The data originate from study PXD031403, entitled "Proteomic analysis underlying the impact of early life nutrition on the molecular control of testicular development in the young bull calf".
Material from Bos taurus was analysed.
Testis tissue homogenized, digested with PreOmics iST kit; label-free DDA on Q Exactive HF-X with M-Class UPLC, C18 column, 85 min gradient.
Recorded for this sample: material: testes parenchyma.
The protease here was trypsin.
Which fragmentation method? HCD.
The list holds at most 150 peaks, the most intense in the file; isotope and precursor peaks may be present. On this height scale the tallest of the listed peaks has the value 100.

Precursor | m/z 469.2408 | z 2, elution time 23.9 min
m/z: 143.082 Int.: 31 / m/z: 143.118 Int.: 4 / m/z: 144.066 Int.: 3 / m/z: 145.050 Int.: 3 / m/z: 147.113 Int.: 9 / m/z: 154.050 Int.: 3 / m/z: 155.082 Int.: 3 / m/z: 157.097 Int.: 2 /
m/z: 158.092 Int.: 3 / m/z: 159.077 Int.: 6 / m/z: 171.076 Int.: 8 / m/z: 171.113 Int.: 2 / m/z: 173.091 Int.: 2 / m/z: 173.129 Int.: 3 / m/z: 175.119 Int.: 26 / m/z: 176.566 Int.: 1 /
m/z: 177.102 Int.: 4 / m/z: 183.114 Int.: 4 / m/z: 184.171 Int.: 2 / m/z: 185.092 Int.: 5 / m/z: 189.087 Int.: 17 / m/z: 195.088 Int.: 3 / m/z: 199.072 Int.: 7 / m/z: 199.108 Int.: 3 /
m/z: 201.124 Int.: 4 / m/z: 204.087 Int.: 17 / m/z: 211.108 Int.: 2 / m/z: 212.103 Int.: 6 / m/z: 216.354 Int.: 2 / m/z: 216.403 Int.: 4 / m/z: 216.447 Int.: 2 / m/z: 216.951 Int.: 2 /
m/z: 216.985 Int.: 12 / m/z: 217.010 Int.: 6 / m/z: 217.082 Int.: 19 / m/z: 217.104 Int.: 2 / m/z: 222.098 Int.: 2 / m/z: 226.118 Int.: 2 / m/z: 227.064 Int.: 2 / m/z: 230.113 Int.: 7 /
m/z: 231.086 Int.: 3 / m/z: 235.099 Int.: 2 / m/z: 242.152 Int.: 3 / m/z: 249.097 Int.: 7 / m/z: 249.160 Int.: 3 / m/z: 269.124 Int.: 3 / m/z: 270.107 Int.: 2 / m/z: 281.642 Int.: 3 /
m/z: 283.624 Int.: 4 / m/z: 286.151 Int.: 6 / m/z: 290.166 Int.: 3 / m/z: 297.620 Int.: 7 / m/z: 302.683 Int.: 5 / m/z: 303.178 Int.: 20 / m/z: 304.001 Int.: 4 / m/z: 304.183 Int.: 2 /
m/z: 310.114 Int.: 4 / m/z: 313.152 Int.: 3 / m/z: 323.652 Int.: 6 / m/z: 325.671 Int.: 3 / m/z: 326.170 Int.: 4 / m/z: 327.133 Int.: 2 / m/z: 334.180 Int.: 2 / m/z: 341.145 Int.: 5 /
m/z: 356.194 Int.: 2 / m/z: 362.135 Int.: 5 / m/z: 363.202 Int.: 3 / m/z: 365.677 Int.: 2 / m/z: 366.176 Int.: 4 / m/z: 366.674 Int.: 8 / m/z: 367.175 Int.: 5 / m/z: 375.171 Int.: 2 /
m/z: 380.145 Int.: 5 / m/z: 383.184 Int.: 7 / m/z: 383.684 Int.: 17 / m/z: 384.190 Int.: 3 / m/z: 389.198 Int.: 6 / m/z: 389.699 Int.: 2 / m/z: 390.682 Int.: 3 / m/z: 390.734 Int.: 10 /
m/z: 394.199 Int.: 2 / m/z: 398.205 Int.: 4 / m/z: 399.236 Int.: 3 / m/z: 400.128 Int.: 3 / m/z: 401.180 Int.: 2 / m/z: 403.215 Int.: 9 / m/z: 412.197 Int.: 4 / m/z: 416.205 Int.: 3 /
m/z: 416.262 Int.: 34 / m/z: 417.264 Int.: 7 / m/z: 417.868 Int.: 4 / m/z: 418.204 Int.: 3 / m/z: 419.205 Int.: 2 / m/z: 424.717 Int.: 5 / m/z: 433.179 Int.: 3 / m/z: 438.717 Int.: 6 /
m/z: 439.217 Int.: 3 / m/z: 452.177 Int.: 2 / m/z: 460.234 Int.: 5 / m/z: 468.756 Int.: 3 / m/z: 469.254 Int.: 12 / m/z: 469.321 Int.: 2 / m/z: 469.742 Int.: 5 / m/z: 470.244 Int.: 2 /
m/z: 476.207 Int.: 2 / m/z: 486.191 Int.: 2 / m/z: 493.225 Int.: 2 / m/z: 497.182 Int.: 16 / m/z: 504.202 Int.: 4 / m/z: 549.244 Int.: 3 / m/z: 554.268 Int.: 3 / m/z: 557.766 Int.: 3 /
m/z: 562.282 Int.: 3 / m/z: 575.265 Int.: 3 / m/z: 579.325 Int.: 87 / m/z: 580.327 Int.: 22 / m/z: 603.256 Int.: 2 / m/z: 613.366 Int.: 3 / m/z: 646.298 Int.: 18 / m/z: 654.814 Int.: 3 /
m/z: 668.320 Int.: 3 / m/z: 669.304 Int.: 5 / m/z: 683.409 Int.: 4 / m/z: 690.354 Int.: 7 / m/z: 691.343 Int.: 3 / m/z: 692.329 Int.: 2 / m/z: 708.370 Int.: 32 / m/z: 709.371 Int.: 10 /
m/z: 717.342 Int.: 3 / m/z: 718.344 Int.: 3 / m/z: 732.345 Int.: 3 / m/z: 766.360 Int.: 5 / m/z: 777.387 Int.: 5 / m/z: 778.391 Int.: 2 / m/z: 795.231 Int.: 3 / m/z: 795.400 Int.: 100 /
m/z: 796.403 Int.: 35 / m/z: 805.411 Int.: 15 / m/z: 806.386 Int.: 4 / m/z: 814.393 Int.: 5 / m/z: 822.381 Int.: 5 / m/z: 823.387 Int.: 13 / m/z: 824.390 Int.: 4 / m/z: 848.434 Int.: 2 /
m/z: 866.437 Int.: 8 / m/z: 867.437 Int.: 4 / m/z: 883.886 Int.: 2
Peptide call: AASEYIQR 0.99
Mods: none
Elemental formula: C40H64N12O14
Explained intensity: 54%
Backbone bonds with an ion: 7 of 7
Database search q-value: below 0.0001
Taxon: Bos taurus
Precursor neutral mass: 936.467 Da
Annotated peaks: b2+ at 143.082, y1-NH3+ at 158.092, internal AS at 159.077, y1+ at 175.119, internal SE-CO at 189.087, internal SE-H2O at 199.072, b3-H2O+ at 212.103, internal SE at 217.082, b3+ at 230.113, internal IQ at 242.152, y2-NH3+ at 286.151, y4++ at 290.166, y2+ at 303.178, y2+ iso1 at 304.183, b4-H2O+ at 341.145, internal SEY-H2O at 362.135, internal SEY at 380.145, y6-H2O++ at 389.198, y6-H2O++ iso1 at 389.699, y6++ at 398.205, y3-NH3+ at 399.236, y3+ at 416.262, y3+ iso1 at 417.264, y7-H2O++ at 424.717, precursor-H2O++ at 460.234, y4+ at 579.325, y4+ iso1 at 580.327, y5-H2O+ at 690.354, y5-NH3+ at 691.343, y5+ at 708.370, y5+ iso1 at 709.371, y6-H2O+ at 777.387, y6-H2O+ iso1 at 778.391, y6+ at 795.400, y6+ iso1 at 796.403, y7-H2O+ at 848.434, y7+ at 866.437, y7+ iso1 at 867.437